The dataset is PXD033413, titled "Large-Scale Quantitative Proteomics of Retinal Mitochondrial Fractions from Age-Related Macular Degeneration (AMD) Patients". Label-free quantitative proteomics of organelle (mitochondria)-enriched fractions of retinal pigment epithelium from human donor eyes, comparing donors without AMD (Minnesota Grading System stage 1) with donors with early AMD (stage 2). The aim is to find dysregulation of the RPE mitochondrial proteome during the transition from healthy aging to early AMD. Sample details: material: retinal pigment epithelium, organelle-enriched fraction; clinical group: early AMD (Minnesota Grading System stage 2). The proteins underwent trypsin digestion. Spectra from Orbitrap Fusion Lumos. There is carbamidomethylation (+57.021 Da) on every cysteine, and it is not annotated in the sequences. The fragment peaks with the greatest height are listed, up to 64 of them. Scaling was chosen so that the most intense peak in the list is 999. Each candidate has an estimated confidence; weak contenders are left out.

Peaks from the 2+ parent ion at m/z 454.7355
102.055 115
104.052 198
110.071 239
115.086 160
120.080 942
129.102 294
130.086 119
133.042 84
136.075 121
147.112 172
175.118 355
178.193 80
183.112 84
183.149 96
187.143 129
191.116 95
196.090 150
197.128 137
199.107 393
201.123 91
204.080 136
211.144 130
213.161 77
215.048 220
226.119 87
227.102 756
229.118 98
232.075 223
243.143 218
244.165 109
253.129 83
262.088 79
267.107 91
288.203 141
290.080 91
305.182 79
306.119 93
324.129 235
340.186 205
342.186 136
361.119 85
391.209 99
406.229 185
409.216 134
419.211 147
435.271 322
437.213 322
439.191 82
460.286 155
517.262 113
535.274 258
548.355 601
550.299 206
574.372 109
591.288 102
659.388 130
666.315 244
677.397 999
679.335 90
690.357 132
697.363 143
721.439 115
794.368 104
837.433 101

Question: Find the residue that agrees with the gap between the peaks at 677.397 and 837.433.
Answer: It works out to 160.036, which fits cysteine (C) with carbamidomethylation (residue mass 160.031).

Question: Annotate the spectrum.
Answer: 102.055 imm(E); 120.080 imm(F); 133.042 imm(C(cam)); 175.118 y1; 204.080 a2; 232.075 b2; 288.203 y2; 361.119 b3; 435.271 y3; 548.355 y4; 659.388 y5-H2O; 677.397 y5; 837.433 y6

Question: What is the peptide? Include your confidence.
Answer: ACELFLR
How sure: near certain, 99%
Alternative assignments: -
Probable second peptide in the scan: EHGLIFMETSAK, 3+, precursor 454.89. Ions: 147.112 y1; 267.107 b2; 305.182 y3; 324.129 b3; 406.229 y4; 437.213 b4; 535.274 y5; 550.299 b5; 666.315 y6; 697.363 b6